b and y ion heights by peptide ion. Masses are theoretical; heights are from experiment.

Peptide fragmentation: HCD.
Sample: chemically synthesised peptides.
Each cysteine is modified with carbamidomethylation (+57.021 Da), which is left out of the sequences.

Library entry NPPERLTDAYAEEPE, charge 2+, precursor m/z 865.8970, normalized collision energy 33
148.060	7	y1
212.103	2	b2
245.113	100	y2
309.156	1	b3
374.156	1	y3
462.233	1	b8^2
497.751	6	b9^2
579.283	5	b10^2
594.299	1	b5
614.801	3	b11^2
679.323	1	b12^2
707.383	1	b6
743.844	1	b13^2
808.431	2	b7
923.458	14	b8
994.495	10	b9
1157.559	8	b10
1228.596	7	b11
1357.638	12	b12
1486.681	22	b13
1519.691	1	y13

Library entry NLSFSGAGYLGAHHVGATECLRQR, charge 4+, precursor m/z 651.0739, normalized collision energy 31
175.119	17	y1
228.134	94	b2
315.166	22	b3
531.267	10	y14^3
545.775	19	y9^2
568.962	17	y15^3
595.309	22	y10^2
623.316	27	y16^3
623.967	9	b19^3
638.309	9	b13^2
642.323	79	y17^3
663.838	21	y11^2
666.003	17	y18^3
685.010	74	y19^3
714.020	100	y20^3
732.368	36	y12^2
763.043	28	y21^3
767.886	24	y13^2
792.054	59	y22^3
796.397	78	y14^2
852.939	56	y15^2
934.471	19	y16^2
935.448	11	b19^2
962.982	47	y17^2
1027.011	28	y19^2
1070.527	40	y20^2
1072.005	9	b21^2

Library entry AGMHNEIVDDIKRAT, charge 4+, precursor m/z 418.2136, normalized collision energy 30
120.066	3	y1
129.066	10	b2
191.103	1	y2
199.086	1	b4^2
238.153	5	y4^2
294.695	100	y5^2
320.629	3	b6^2
344.201	1	y9^3
347.204	21	y3
352.208	27	y6^2
397.165	4	b4
409.722	34	y7^2
459.256	49	y8^2
470.916	70	y12^3
475.299	73	y4
493.917	2	b13^3
511.208	6	b5
514.596	17	y13^3
515.798	16	y9^2
533.603	72	y14^3
580.320	7	y10^2
588.383	22	y5
637.341	24	y11^2
640.251	21	b6
703.410	29	y6
705.870	21	y12^2
753.335	10	b7
818.437	55	y7
917.505	21	y8
1030.589	4	y9
1273.675	1	y11

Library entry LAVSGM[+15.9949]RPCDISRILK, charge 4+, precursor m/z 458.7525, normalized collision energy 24
147.113	2	y1
185.128	22	b2
260.197	1	y2
284.197	2	b3
365.253	4	y6^2
371.229	1	b4
468.920	1	y11^3
487.927	8	y12^3
516.938	46	y13^3
549.961	100	y14^3
551.308	1	y9^2
562.632	1	b15^3
573.640	34	y15^3
608.794	1	b11^2
616.414	1	y5
629.358	1	y10^2
702.876	2	y11^2
729.498	1	y6
731.387	14	b7
774.903	44	y13^2
786.903	1	b14^2
824.437	1	y14^2
844.525	1	y7

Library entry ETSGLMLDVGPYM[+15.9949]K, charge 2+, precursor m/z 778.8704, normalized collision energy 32
147.113	8	y1
231.098	15	b2
294.148	26	y2
375.151	13	b4
457.212	6	y3
488.235	18	b5
535.256	2	y9^2
554.264	48	y4
611.286	100	y5
619.276	5	b6
710.354	50	y6
714.349	4	y13^2
732.360	2	b7
825.381	64	y7
847.387	2	b8
938.465	67	y8
946.455	2	b9
1003.477	1	b10
1069.506	68	y9
1182.590	9	y10
1239.611	11	y11
1326.643	16	y12

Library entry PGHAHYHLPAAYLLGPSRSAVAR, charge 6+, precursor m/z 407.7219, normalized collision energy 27
155.081	1	b2
175.119	6	y1
246.156	2	y2
281.831	10	y8^3
300.839	1	y9^3
330.201	1	y6^2
337.503	1	b9^3
345.224	1	y3
361.182	2	b10^3
363.178	1	b4
373.717	12	y7^2
384.861	1	b11^3
400.683	5	b7^2
416.262	1	y4
422.243	40	y8^2
450.754	100	y9^2
457.225	14	b8^2
500.236	2	b5
503.294	4	y5
505.751	3	b9^2
507.296	21	y10^2
541.270	25	b10^2
563.838	1	y11^2
576.789	62	b11^2
658.320	19	b12^2
663.300	1	b6
680.888	1	y13^2
714.862	1	b13^2
800.359	3	b7
913.443	9	b8
1152.570	1	b11

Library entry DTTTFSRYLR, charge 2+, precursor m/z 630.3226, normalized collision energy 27
175.119	16	y1
217.082	4	b2
288.203	1	y2
318.130	1	b3
347.703	1	y5^2
405.193	1	b7^2
419.177	1	b4
421.238	1	y6^2
451.266	3	y3
471.761	2	y7^2
522.285	3	y8^2
572.809	100	y9^2
694.399	1	y5
809.379	2	b7
841.468	1	y6
942.516	1	y7
972.442	2	b8
1043.563	1	y8
1085.526	8	b9

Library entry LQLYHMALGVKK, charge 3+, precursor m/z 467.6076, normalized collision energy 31
147.113	33	y1
216.152	1	y4^2
242.150	66	b2
272.694	2	y5^2
275.208	30	y2
308.213	1	y6^2
328.182	7	b5^2
355.234	6	b3
373.733	3	y7^2
374.276	4	y3
393.702	2	b6^2
429.221	2	b7^2
431.298	25	y4
442.263	99	y8^2
514.273	1	b9^2
518.297	1	b4
523.794	48	y9^2
544.382	22	y5
563.807	2	b10^2
580.336	100	y10^2
615.419	47	y6
627.855	2	b11^2
644.366	33	y11^2
655.356	9	b5
746.459	52	y7
786.397	10	b6
857.434	8	b7
883.518	30	y8
970.518	1	b8
1027.539	3	b9
1046.582	13	y9
1126.608	1	b10